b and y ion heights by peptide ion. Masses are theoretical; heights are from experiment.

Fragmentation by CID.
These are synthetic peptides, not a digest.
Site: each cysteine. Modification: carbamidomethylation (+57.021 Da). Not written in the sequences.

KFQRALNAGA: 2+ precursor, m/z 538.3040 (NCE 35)
218.114  4 [y3+]
276.171  7 [b2+]
316.187  3 [b5++]
332.156  11 [y4+]
372.729  8 [b6++]
404.229  5 [b3+]
429.751  49 [b7++]
445.241  14 [y5+]
465.269  74 [b8++]
474.257  11 [y9++]
493.780  79 [b9++]
516.278  22 [y6+]
560.330  12 [b4+]
631.367  14 [b5+]
672.379  16 [y7+]
744.452  56 [b6+]
800.437  47 [y8+]
858.494  21 [b7+]
929.532  5 [b8+]
947.506  100 [y9+]

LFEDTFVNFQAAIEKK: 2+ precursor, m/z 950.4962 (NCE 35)
275.208  4 [y2+]
390.202  3 [b3+]
404.250  8 [y3+]
505.229  8 [b4+]
517.334  12 [y4+]
524.793  2 [y9++]
574.327  4 [y10++]
588.372  18 [y5+]
606.277  8 [b5+]
647.861  4 [y11++]
659.409  22 [y6+]
698.385  25 [y12++]
753.345  14 [b6+]
755.899  27 [y13++]
787.467  20 [y7+]
820.420  41 [y14++]
852.414  13 [b7+]
877.443  4 [b15++]
893.954  28 [y15++]
934.536  32 [y8+]
966.457  3 [b8+]
1048.579  100 [y9+]
1113.525  7 [b9+]
1147.647  77 [y10+]
1241.584  4 [b10+]
1294.715  47 [y11+]
1312.621  5 [b11+]
1383.658  7 [b12+]
1395.763  22 [y12+]
1496.742  7 [b13+]
1510.790  11 [y13+]
1625.785  8 [b14+]
1639.833  7 [y14+]
1753.880  2 [b15+]

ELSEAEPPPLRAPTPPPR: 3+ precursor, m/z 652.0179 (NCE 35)
243.134  6 [b2+]
272.172  4 [y2+]
330.166  7 [b3+]
332.692  7 [y6++]
368.211  2 [y7++]
369.224  4 [y3+]
446.262  9 [y8++]
459.209  9 [b4+]
466.277  22 [y4+]
502.804  4 [y9++]
530.246  17 [b5+]
551.330  20 [y10++]
567.325  2 [y5+]
599.856  24 [y11++]
610.320  24 [b11++]
645.838  76 [b12++]
648.383  11 [y12++]
659.288  13 [b6+]
664.378  31 [y6+]
694.364  4 [b13++]
712.904  100 [y13++]
735.415  19 [y7+]
744.888  9 [b14++]
748.423  59 [y14++]
756.341  6 [b7+]
793.415  9 [b15++]
812.944  24 [y15++]
841.941  11 [b16++]
853.394  4 [b8+]
856.460  76 [y16++]
890.467  4 [b17++]
891.516  4 [y8+]
913.002  9 [y17++]
1101.653  2 [y10+]
1290.669  2 [b12+]

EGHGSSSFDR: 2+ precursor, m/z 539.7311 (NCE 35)
175.119  8 [y1+]
278.112  2 [b6++]
290.146  4 [y2+]
306.143  9 [y5++]
324.130  9 [b3+]
349.659  4 [y6++]
381.152  4 [b4+]
437.214  8 [y3+]
446.699  100 [y8++]
452.675  70 [b9++]
468.184  6 [b5+]
475.210  10 [y9++]
555.216  2 [b6+]
611.278  6 [y5+]
642.248  2 [b7+]
698.310  12 [y6+]
755.332  46 [y7+]
789.316  8 [b8+]
892.391  1 [y8+]
904.343  6 [b9+]

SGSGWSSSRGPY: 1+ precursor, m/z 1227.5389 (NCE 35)
475.194  8 [b5+]
492.257  4 [y4+]
562.226  5 [b6+]
579.289  6 [y5+]
649.258  4 [b7+]
666.321  8 [y6+]
736.290  5 [b8+]
753.353  9 [y7+]
892.391  100 [b9+]
939.432  8 [y8+]
949.412  24 [b10+]
996.453  13 [y9+]
1046.465  17 [b11+]
1083.485  14 [y10+]
1140.507  5 [y11+]

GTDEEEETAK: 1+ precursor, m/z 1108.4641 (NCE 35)
319.198  3 [y3+]
403.146  3 [b4+]
448.240  31 [y4+]
532.189  6 [b5+]
577.283  42 [y5+]
661.231  8 [b6+]
706.325  34 [y6+]
790.274  21 [b7+]
835.368  100 [y7+]
891.321  32 [b8+]
950.395  19 [y8+]
962.359  37 [b9+]
1051.443  5 [y9+]

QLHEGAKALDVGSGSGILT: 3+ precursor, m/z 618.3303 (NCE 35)
233.150  5 [y2+]
474.767  2 [b9++]
532.280  8 [b10++]
581.814  4 [b11++]
653.841  3 [b13++]
673.370  3 [y15++]
691.362  1 [y8+]
725.868  2 [b15++]
754.379  8 [b16++]
810.921  100 [b17++]
867.463  68 [b18++]

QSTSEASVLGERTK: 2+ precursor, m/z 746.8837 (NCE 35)
248.160  5 [y2+]
317.146  3 [b3+]
401.743  3 [y7++]
404.262  34 [y3+]
445.259  3 [y8++]
480.777  7 [y9++]
533.220  16 [b5+]
588.815  9 [y11++]
590.326  90 [y5+]
604.257  5 [b6+]
623.307  7 [b12++]
639.338  28 [y12++]
673.831  53 [b13++]
682.854  19 [y13++]
691.289  10 [b7+]
703.410  100 [y6+]
790.358  3 [b8+]
802.478  22 [y7+]
889.510  40 [y8+]
903.442  3 [b9+]
960.463  50 [b10+]
1089.506  10 [b11+]
1176.622  10 [y11+]
1245.607  5 [b12+]
1277.670  9 [y12+]
1346.655  5 [b13+]
1364.702  3 [y13+]

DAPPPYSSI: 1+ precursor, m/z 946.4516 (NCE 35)
663.335  3 [y6+]
728.325  5 [b7+]
760.388  100 [y7+]
815.357  3 [b8+]

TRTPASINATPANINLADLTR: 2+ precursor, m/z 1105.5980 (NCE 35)
389.251  84 [y3+]
504.278  6 [y4+]
527.294  6 [b5+]
575.315  6 [y5+]
688.399  9 [y6+]
727.410  9 [b7+]
798.939  3 [y15++]
802.442  19 [y7+]
818.444  3 [b16++]
841.453  16 [b8+]
842.455  9 [y16++]
853.963  3 [b17++]
911.476  6 [b18++]
912.490  22 [b9+]
915.526  16 [y8+]
926.500  6 [y18++]
1013.537  41 [b10+]
1029.569  9 [y9+]
1055.074  3 [y20++]
1181.627  16 [b12+]
1197.659  84 [y11+]
1295.670  16 [b13+]
1298.706  28 [y12+]
1369.743  16 [y13+]
1408.754  16 [b14+]
1483.786  22 [y14+]
1522.797  6 [b15+]
1596.870  9 [y15+]
1635.881  6 [b16+]
1683.902  6 [y16+]
1706.918  12 [b17+]
1821.945  100 [b18+]
1851.992  19 [y18+]
1935.029  9 [b19+]
1953.040  6 [y19+]

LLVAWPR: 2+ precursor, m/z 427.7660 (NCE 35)
175.119  4 [y1+]
227.175  49 [b2+]
272.172  9 [y2+]
314.682  10 [y5++]
326.244  17 [b3+]
371.224  4 [y6++]
397.281  17 [b4+]
458.251  28 [y3+]
529.288  40 [y4+]
583.360  6 [b5+]
628.357  100 [y5+]
680.413  1 [b6+]
741.441  2 [y6+]

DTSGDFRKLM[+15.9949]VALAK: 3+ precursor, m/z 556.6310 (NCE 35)
217.082  4 [b2+]
218.150  1 [y2+]
381.233  1 [y7++]
402.271  1 [y4+]
445.281  1 [y8++]
476.162  3 [b5+]
501.340  4 [y5+]
510.759  2 [b9++]
523.331  3 [y9++]
584.277  2 [b10++]
596.865  16 [y10++]
623.231  1 [b6+]
633.811  1 [b11++]
648.375  3 [y6+]
654.379  7 [y11++]
669.330  3 [b12++]
682.890  29 [y12++]
726.406  100 [y13++]
761.459  12 [y7+]
776.929  2 [y14++]
907.427  1 [b8+]